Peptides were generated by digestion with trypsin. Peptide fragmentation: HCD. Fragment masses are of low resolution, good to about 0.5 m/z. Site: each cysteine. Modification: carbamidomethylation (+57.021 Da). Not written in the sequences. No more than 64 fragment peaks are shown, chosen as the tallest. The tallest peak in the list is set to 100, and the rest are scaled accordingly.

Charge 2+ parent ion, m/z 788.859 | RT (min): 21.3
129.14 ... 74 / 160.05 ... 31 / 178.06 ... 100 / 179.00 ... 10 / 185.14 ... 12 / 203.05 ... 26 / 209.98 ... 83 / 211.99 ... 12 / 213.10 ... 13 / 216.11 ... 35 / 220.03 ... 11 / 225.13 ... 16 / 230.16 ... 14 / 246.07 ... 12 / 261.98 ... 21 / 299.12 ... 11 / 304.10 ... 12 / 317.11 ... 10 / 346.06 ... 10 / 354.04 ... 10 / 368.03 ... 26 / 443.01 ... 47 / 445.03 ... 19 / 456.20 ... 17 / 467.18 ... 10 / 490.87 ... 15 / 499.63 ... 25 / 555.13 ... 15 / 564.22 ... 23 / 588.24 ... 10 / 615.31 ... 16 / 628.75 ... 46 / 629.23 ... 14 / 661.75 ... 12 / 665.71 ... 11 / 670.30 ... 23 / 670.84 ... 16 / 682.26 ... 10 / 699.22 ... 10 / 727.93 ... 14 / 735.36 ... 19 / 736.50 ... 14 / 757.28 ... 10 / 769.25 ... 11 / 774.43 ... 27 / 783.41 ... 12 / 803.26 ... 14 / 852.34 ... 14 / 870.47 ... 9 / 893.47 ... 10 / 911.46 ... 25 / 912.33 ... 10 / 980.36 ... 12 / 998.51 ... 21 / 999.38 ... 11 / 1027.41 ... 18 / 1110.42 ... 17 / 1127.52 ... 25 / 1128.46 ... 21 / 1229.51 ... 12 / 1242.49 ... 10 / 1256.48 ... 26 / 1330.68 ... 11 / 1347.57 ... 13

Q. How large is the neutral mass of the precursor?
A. M = (m/z − 1.00728) × 2 = 1575.703 Da.

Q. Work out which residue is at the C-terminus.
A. S, that is, serine.

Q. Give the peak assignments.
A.
203.05,y2-NH3
213.10,b2-NH3
220.03,y2
230.16,b2
299.12,b3-H2O
304.10,y3-NH3
317.11,b3
628.75,b11++
757.28,b7-NH3
774.43,b7
803.26,y7
893.47,b8-H2O
911.46,b8
912.33,b8 M+1
998.51,b9
999.38,b9 M+1
1110.42,b10-NH3
1127.52,b10
1128.46,b10 M+1
1242.49,y11-H2O
1256.48,b11
1347.57,y12

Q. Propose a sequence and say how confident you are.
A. KTSQLTDHSEETNS
Confidence: almost certain, 99%
Other possibilities: none found

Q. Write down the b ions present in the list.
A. b2, b3, b7, b8, b9, b10 and b11.